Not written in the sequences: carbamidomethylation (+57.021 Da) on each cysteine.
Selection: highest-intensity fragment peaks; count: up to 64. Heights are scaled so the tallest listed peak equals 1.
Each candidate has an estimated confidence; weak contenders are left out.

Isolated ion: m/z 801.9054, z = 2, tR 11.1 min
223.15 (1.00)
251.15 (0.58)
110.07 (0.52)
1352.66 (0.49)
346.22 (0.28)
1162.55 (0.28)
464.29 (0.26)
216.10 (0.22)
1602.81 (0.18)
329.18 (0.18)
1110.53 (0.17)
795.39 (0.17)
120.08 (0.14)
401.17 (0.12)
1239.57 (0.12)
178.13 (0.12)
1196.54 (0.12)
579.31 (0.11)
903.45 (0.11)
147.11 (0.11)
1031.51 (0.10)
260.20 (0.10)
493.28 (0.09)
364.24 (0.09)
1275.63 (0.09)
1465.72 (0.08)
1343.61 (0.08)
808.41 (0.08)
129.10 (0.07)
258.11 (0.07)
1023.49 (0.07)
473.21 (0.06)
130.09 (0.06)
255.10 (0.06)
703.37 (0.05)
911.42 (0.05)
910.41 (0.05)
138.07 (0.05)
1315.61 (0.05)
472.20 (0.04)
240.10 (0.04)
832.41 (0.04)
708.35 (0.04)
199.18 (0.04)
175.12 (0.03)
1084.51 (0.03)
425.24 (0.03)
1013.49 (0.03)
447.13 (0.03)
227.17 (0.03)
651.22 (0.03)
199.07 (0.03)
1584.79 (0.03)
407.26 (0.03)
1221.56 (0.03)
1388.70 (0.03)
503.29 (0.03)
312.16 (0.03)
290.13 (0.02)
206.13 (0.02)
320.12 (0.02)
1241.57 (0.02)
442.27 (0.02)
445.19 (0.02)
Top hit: HILESLDSEDGFIK
How sure: very high, 99%
Chemical formula: C71H111N17O25
Monoisotopic mass: 1601.7937 Da
Error: +1.6 ppm
Residues whose order the peaks leave open: H1-I2
Fragment ions: 147.11 = y1 +K; 260.20 = y2 +I; 407.26 = y3 +F; 464.29 = y4 +G; 579.31 = y5 +D; 708.35 = y6 +E; 795.39 = y7 +S; 910.41 = y8 +D; 1023.49 = y9 +L; 1110.53 = y10 +S; 1239.57 = y11 +E; 1352.66 = y12 +L; 251.15 = b2 +HI; 364.24 = b3 +L; 493.28 = b4 +E; 808.41 = b7 +SLD; 1196.54 = b11; 1343.61 = b12 +F; 129.10 = y1-H2O; 130.09 = y1-NH3; 1221.56 = y11-H2O; 346.22 = b3-H2O; 223.15 = a2; 1315.61 = a12; 1602.81 = p; 199.18 = int IL-CO; 227.17 = int IL; 320.12 = int DGF; 445.19 = int ESLD; 447.13 = int DSED; 110.07 = H immonium; 120.08 = F immonium; 911.42 = y8+i

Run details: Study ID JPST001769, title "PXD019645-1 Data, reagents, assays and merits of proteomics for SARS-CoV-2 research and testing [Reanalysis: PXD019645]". Digested with trypsin. Instrument for these spectra: Orbitrap Fusion Lumos.